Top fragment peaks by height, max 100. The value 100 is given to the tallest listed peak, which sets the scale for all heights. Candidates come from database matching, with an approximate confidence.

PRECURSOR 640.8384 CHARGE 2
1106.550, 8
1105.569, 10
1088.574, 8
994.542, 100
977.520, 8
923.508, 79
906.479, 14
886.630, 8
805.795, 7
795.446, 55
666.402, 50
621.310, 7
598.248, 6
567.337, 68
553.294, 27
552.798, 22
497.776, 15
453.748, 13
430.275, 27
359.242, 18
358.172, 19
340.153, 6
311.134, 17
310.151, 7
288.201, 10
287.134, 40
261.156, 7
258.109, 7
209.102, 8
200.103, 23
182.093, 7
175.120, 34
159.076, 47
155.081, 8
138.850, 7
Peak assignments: y1 +R = 175.12; y2 +L = 288.20; y3 +A = 359.24; y4 +A = 430.28; y5 +H = 567.34; y6 +V = 666.40; y7 +E = 795.45; y8 +Q = 923.51; y9 +A = 994.54; y9²⁺ = 497.78; b2 +SA = 159.08; b3 +Q = 287.13; b4 +A = 358.17; b11 = 1106.55; y8-NH3 = 906.48; y8-NH3²⁺ = 453.75; y9-NH3 = 977.52; y10-NH3 = 1105.57; y10-H2O²⁺ = 552.80; y10-NH3²⁺ = 553.29; b6-NH3 = 598.25; int. AQ = 200.10; int. HA = 209.10; int. QE = 258.11
Leading candidate: SAQAQEVHAALR
Conf.: 99%
Calculated monoisotopic mass: 1279.6633 Da | Mass error: -0.8 ppm | Matched intensity: 89% | Bonds covered: 10 of 11 | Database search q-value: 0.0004 | Protein: Triosephosphate isomerase (cbbJ2, Q1LPW5) | Specificity: one end was not made by the enzyme | Residues the ladder does not order: S1-A2

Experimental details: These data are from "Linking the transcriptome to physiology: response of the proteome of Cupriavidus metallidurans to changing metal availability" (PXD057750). The sample was prepared from Cupriavidus metallidurans CH34. Recorded for this sample: medium: Tris-buffered mineral salt medium with sodium gluconate. Peptides were produced with trypsin as the protease. Run on Orbitrap Exploris 480, fragmented with HCD.